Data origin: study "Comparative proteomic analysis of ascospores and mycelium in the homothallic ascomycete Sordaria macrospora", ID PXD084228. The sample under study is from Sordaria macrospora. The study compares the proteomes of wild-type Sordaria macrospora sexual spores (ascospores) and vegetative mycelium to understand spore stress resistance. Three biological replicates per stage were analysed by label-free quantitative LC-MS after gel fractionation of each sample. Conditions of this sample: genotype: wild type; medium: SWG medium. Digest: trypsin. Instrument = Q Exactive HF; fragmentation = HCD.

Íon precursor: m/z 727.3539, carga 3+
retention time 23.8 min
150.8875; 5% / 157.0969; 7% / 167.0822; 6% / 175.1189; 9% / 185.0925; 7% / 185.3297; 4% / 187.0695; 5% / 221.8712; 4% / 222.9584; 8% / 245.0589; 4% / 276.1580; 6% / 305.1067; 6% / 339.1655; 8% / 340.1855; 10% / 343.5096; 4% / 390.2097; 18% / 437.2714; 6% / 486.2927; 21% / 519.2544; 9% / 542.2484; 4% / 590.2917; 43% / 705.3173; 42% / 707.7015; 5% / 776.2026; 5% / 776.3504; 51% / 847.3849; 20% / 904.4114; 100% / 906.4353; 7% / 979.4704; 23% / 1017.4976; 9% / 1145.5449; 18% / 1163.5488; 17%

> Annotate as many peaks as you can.
175.1189 (y1) | 390.2097 (y3) | 519.2544 (y4) | 590.2917 (y5) | 705.3173 (y6) | 776.3504 (y7) | 847.3849 (y8) | 904.4114 (y9) | 1017.4976 (y10) | 979.4704 (b9) | 1163.5488 (b11) | 1145.5449 (b11-H2O) | 157.0969 (int PS-CO) | 167.0822 (int PS-H2O) | 185.0925 (int PS) | 187.0695 (int AD)

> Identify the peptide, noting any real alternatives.
* LKAETYGTDPSIGAADAESQR [high, 99%]

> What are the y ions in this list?
y1, y3, y4, y5, y6, y7, y8, y9 and y10.